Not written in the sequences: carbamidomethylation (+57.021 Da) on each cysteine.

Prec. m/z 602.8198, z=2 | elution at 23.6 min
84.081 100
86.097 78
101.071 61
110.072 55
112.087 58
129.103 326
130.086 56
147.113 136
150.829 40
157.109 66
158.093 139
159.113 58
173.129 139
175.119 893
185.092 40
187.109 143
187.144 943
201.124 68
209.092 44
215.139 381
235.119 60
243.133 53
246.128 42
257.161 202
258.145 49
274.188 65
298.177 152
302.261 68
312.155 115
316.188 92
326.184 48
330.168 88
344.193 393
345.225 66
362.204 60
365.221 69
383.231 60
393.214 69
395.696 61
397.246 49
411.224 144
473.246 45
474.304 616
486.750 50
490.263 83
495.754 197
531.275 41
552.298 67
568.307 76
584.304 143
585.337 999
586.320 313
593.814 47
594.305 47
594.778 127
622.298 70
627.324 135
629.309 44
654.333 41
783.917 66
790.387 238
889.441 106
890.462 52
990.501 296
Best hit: TLTVYHQSQK
Estimated confidence: 99%
Chemical formula: C53H85N15O17
Calculated mass: 1203.6248 Da
Cleavages seen: 8 of 9
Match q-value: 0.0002
Precursor neutral mass: 1203.625 Da
Residues whose order the peaks leave open: S8-Q9
Identified fragments: 84.081 imm K-NH3, 86.097 imm L/I, 101.071 imm Q, 110.072 imm H, 129.103 y1-H2O, 130.086 y1-NH3, 147.113 y1, 187.144 a2, 215.139 b2, 257.161 y2-H2O, 258.145 y2-NH3, 298.177 b3-H2O, 316.188 b3, 344.193 y3-H2O, 362.204 y3, 395.696 y6^2, 397.246 b4-H2O, 486.750 y8-H2O^2, 490.263 y4, 495.754 y8^2, 552.298 y9^2, 593.814 p-H2O^2, 594.305 p-NH3^2, 627.324 y5, 790.387 y6, 990.501 y8

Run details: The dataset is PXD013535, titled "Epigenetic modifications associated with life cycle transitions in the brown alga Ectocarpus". Sample origin: Ectocarpus siliculosus. Recorded for this sample: strain: Ec32; material: histones from isolated nuclei; extract: acid-extracted histones, SDS-PAGE gel band, protease digest. Peptides were produced with trypsin as the protease. Measured on Q Exactive HF-X (HCD).